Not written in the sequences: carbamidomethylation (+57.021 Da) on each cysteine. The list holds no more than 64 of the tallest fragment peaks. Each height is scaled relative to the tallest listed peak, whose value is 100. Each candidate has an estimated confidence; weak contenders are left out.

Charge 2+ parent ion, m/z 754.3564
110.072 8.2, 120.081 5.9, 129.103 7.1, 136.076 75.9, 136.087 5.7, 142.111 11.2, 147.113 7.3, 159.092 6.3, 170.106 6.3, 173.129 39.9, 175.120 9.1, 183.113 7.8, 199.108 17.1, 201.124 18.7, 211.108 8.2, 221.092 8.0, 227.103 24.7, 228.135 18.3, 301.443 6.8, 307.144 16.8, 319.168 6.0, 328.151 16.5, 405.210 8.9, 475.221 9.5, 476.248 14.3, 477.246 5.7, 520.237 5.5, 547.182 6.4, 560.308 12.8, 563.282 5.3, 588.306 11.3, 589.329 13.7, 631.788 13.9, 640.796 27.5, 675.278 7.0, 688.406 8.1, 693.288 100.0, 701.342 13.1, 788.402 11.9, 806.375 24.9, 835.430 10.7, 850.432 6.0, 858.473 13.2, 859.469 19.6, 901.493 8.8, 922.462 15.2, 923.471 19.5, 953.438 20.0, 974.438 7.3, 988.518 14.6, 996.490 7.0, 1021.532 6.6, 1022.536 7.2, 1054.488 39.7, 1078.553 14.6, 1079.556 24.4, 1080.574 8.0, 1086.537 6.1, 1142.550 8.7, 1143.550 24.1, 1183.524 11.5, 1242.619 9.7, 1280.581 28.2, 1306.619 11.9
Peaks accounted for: {"147.113": "y1", "307.144": "y2", "693.288": "y6", "806.375": "y7", "953.438": "y8", "1054.488": "y9", "1183.524": "y10", "1280.581": "y11", "640.796": "y11^2", "228.135": "b2", "1086.537": "b10", "129.103": "y1-H2O", "675.278": "y6-H2O", "631.788": "y11-H2O^2", "211.108": "b2-NH3", "328.151": "internal-PET", "475.221": "internal-PETF", "547.182": "internal-PSSDC", "588.306": "internal-PETFL", "120.081": "F immonium"}
Peptide: INPETFLPSSDCK
Match probability: 99%
Chemical formula: C65H102N16O23S
Error: -2.8 ppm
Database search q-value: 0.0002
Protein: Calcium-activated chloride channel regulator 1 isoform X1 (clca1, A0AB32T148)

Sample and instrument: Sample origin: Danio rerio. Experimental condition: material: gastrointestinal tract. Digestion was done with trypsin. Instrument used: Q Exactive HF. Fragmentation used: HCD.